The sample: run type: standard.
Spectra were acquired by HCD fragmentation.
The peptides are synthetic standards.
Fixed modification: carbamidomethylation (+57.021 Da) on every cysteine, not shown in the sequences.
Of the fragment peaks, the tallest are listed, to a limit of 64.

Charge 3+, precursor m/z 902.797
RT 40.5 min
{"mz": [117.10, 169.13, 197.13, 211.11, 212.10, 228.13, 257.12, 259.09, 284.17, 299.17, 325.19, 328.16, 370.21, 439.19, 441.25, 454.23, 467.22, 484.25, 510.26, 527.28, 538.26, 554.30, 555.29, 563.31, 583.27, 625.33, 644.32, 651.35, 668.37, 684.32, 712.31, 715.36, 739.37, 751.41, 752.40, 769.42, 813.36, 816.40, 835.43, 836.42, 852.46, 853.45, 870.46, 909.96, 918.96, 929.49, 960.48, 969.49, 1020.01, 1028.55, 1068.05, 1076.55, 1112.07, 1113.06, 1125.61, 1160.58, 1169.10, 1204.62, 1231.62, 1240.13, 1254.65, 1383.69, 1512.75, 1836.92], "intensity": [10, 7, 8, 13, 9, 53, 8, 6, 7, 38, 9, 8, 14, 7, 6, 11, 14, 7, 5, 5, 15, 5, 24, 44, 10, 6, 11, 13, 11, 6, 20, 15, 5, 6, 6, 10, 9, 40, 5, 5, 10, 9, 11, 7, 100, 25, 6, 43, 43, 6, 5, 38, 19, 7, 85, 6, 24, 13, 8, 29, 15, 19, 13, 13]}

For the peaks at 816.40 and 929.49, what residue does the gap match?
The match is leucine or isoleucine (L/I): gap 113.09, residue mass 113.08.

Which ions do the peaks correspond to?
169.13	internal PV-CO
197.13	internal PV
211.11	b2-NH3
212.10	internal PN
228.13	b2
257.12	internal AAN
259.09	internal EE
284.17	y2
299.17	b3
325.19	internal PNL
328.16	internal AANA
370.21	b4
454.23	internal PNLE
467.22	b5-NH3
484.25	b5
538.26	b6-NH3
555.29	b6
563.31	y10²⁺
583.27	internal PNLEE
644.32	y5
651.35	b7-NH3
668.37	b7
712.31	internal PNLEEE
715.36	y6
751.41	b8-H2O
752.40	b8-NH3
769.42	b8
816.40	y7
852.46	b9-H2O
853.45	b9-NH3
909.96	y16-H2O²⁺
918.96	y16²⁺
929.49	y8
960.48	y17-H2O²⁺
969.49	y17²⁺
1020.01	y18²⁺
1028.55	y9
1076.55	y19²⁺
1112.07	y20²⁺
1125.61	y10
1160.58	y21-NH3²⁺
1169.10	y21²⁺
1204.62	y22²⁺
1231.62	y23-NH3²⁺
1240.13	y23²⁺
1254.65	y11
1383.69	y12
1512.75	y13
1836.92	y16

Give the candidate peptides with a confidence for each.
* VQAANALTTPNLEEEPVITASCLHK | 99%